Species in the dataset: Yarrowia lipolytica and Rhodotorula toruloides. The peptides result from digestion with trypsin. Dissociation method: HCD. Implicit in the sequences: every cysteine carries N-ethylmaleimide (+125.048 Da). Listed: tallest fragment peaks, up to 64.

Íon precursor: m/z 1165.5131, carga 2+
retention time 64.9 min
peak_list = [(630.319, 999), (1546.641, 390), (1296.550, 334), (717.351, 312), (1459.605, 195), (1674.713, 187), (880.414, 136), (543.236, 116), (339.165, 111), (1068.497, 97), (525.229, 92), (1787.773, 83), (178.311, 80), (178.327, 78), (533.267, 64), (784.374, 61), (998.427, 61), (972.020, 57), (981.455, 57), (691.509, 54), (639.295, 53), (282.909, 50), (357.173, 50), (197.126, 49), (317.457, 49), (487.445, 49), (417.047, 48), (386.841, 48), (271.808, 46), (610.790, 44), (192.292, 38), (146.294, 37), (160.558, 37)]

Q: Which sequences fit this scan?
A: ELNADLQSYCSTYSPPSSSR, 99%

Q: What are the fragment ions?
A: y5+ (533.267), y6+ (630.319), y7+ (717.351), y8+ (880.414), y9+ (981.455), y10+ (1068.497), y11+ (1296.550), y12+ (1459.605), y13+ (1546.641), y14+ (1674.713), y15+ (1787.773), b3+ (357.173), b5+ (543.236), b7+ (784.374), b3-H2O+ (339.165), b5-H2O+ (525.229), b6-NH3+ (639.295)